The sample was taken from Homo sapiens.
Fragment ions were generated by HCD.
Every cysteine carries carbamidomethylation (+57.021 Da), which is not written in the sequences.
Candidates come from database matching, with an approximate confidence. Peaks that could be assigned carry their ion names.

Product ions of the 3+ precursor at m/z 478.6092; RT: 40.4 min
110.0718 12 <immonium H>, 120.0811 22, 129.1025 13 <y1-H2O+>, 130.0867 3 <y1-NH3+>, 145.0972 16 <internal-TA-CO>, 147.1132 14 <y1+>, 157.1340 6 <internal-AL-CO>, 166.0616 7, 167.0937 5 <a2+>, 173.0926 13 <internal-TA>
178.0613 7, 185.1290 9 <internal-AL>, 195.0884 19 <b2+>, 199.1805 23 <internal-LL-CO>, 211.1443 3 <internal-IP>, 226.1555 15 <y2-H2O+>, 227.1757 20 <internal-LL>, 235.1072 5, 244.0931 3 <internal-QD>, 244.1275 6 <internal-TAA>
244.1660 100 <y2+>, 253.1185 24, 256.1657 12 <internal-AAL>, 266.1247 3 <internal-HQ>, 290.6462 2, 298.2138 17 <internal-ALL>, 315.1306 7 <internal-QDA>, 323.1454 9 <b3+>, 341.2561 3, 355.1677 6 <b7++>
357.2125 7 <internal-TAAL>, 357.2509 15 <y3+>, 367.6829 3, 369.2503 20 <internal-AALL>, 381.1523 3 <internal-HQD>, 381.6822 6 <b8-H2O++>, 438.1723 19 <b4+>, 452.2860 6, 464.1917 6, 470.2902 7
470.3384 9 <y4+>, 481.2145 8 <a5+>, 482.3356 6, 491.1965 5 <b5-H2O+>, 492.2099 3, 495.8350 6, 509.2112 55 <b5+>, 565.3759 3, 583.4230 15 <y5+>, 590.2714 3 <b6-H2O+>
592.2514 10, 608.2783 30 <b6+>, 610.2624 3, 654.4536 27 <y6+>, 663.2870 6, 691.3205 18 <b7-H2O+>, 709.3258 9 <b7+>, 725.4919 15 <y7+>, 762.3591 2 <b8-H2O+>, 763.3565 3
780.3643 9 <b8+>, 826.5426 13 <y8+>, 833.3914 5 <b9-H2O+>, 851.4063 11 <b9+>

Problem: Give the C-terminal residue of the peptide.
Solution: Lysine (K).

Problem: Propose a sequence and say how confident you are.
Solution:
1. GHQDAVTAALLIPK (confidence 0.99)

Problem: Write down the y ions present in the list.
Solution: y1, y2, y3, y4, y5, y6, y7 and y8.

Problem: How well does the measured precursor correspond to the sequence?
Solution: Against the calculated m/z of 478.6085, the error is +1.4 ppm.

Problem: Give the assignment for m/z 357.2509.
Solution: What appears at m/z 357.2509 is y3+, namely the last 3 residues (IPK), charge 1+.

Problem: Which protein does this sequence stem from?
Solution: WD repeat and FYVE domain-containing protein 1 (WDFY1, Q8IWB7), residues 22 to 35.